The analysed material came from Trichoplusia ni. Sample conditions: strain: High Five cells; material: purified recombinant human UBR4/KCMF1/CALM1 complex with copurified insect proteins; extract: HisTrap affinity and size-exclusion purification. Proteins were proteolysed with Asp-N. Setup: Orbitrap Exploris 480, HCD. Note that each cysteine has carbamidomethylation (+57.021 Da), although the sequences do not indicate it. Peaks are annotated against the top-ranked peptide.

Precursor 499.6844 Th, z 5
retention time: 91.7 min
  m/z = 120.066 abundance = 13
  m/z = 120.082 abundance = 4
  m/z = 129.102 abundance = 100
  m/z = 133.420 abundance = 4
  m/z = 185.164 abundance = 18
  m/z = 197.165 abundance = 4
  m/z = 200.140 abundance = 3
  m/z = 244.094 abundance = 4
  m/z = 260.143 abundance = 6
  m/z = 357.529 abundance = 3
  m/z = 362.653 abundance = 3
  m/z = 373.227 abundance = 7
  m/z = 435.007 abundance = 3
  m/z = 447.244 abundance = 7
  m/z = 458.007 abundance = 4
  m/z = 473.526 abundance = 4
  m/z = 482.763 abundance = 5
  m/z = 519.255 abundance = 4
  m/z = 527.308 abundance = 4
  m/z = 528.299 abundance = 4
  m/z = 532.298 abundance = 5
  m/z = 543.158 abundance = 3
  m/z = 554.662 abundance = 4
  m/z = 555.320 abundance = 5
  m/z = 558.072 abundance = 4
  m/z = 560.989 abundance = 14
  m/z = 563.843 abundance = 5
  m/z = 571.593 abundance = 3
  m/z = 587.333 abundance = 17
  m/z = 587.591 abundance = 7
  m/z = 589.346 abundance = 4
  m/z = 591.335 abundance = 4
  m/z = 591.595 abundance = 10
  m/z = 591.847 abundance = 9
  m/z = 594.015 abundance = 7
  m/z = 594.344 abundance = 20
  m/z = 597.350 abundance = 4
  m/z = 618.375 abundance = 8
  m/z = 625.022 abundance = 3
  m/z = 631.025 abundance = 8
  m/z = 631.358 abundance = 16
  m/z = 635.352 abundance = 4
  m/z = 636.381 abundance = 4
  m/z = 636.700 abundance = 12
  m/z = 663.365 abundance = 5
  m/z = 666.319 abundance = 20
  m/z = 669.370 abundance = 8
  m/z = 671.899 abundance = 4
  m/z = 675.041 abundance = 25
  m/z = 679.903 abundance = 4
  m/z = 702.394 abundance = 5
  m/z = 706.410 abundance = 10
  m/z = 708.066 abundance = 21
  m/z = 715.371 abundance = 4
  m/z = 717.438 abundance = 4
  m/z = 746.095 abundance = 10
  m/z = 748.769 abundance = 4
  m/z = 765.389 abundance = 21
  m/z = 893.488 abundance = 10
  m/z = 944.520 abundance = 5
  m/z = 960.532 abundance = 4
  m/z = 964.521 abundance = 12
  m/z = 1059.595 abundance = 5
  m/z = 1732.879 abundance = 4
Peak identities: 120.066 y1 | 519.255 y4 | 666.319 y5 | 765.389 y6 | 893.488 y7 | 447.244 y7++ | 964.521 y8 | 482.763 y8++ | 532.298 y9++ | 560.989 y14+++ | 594.015 y15+++ | 636.700 y16+++ | 675.041 y17+++ | 708.066 y18+++ | 260.143 b2 | 373.227 b3 | 120.082 imm(F)
Match: MKLVDQVVRSFKVAKVFRENT (0.99)
Mods: none | Elemental formula: C112H188N32O30S | Matched intensity: 34% | Backbone bonds with an ion: 13 of 20 | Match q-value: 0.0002 | Taxon: Trichoplusia ni | Stretches of unproven order: M1-K2, V8-K12, R18-N20